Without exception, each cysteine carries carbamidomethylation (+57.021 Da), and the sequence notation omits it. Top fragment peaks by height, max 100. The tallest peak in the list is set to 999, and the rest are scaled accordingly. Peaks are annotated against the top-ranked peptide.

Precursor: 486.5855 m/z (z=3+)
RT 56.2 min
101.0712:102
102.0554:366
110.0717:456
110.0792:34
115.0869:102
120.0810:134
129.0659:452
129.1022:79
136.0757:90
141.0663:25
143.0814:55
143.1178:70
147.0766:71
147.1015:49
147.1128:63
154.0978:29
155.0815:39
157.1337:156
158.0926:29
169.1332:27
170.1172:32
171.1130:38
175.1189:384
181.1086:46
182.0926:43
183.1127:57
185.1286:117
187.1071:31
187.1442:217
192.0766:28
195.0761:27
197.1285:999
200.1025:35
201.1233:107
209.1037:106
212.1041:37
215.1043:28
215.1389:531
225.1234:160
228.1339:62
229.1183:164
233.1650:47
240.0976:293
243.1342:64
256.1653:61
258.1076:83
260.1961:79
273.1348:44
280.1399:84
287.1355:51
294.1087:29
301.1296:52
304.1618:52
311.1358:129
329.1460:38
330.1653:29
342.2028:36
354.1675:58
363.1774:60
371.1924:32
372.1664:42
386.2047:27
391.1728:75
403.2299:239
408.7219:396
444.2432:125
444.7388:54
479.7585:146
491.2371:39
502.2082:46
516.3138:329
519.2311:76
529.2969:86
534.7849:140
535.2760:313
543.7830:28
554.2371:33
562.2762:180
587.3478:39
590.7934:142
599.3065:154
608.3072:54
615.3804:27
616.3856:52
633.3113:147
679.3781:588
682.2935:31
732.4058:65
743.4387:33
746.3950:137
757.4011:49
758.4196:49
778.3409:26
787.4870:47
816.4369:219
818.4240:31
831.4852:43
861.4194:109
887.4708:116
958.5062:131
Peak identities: 101.0712 (Q immonium), 102.0554 (a1), 110.0717 (H immonium), 115.0869 (AA-CO internal), 136.0757 (Y immonium), 143.0814 (AA internal), 158.0926 (y1-NH3), 175.1189 (y1), 181.1086 (AH-CO internal), 200.1025 (QA internal), 201.1233 (VE-CO internal), 209.1037 (AH internal), 215.1389 (a2), 225.1234 (b2-H2O), 229.1183 (VE internal), 240.0976 (EQ-H2O internal), 243.1342 (b2), 258.1076 (EQ internal), 273.1348 (HY-CO internal), 280.1399 (AAH internal), 287.1355 (y2-NH3), 301.1296 (HY internal), 304.1618 (y2), 311.1358 (EQA-H2O internal), 329.1460 (EQA internal), 342.2028 (IVE internal), 354.1675 (b3-H2O), 371.1924 (IEQ internal), 372.1664 (AHY internal), 386.2047 (y3-NH3), 403.2299 (y3), 408.7219 (y6++), 444.2432 (y7++), 479.7585 (y8++), 516.3138 (y4), 534.7849 (y9-H2O++), 535.2760 (y9-NH3++), 543.7830 (y9++), 599.3065 (y10-H2O++), 608.3072 (y10++), 633.3113 (b11-H2O++), 679.3781 (y5), 816.4369 (y6), 887.4708 (y7), 958.5062 (y8)
Match: EIEQAAHYIVER - 99%
Modifications: none; Error: +2.5 ppm; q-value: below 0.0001; Residues the ladder does not order: E1-I2

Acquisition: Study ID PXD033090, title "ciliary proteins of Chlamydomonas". Sample from Chlamydomonas reinhardtii. Sample conditions: strain: 21gr (CC-1690, mt+); genotype: wild type; material: cilia. Peptides were generated by digestion with trypsin. Recorded with HCD fragmentation (instrument: Q Exactive HF).